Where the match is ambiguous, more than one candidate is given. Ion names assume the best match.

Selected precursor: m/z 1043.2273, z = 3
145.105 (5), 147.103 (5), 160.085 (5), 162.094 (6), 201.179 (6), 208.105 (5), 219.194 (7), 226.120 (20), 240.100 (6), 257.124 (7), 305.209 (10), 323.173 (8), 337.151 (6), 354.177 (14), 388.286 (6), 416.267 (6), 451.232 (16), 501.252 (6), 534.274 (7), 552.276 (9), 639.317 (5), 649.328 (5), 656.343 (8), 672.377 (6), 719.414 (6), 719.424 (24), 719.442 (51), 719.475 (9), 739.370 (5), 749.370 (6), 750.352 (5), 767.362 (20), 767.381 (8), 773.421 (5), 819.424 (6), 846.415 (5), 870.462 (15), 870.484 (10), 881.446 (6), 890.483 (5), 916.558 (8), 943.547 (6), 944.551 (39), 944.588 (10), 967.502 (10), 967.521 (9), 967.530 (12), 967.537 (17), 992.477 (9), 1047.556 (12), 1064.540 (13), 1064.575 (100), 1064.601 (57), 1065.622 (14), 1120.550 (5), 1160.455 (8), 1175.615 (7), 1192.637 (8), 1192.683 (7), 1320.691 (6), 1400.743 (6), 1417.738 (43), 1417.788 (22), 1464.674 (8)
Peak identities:
1064.575  y10
719.442  b3
1417.738  y13
944.551  b5
354.177  int PQQ
967.530  y9
1047.556  y10-NH3
870.484  y8
305.209  whole tag
552.276  int PPQQT
1192.637  y11
916.558  a5
323.173  int PQP
1175.615  y11-NH3
416.267  y4
1320.691  y12
672.377  y6
1400.743  y13-NH3
649.328  int PPPTQQ
773.421  y7
First choice: (+42.01)-MLK(+304.21)PQPPQQTSQPQQPPPTQQAVAR
Match probability: 90%
Chemical formula: C129[13C]7H223N40[15N]O41S | Share of listed intensity explained: 45% | Bonds covered: 11 of 24 | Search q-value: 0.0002 | Species: Mus musculus | Measured neutral mass: 3126.660 Da | Order not shown by the fragments: M1-K3, P4-Q5, P6-Q12, A22-R25

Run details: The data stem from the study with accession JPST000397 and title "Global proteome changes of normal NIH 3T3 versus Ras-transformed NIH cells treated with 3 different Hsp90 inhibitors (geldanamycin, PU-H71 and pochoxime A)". This sample is of Mus musculus origin. Recorded for this sample: material: cultured fibroblast cells; time: 24 h treatment; medium: DMEM with 10% fetal bovine serum; mixed in run: normal NIH-3T3 and Ras-transformed NIH-3T3 cells treated with vehicle (DMSO), geldanamycin, PU-H71 or pochoxime A. Cleavage enzyme: trypsin. Acquisition instrument: TripleTOF 5600.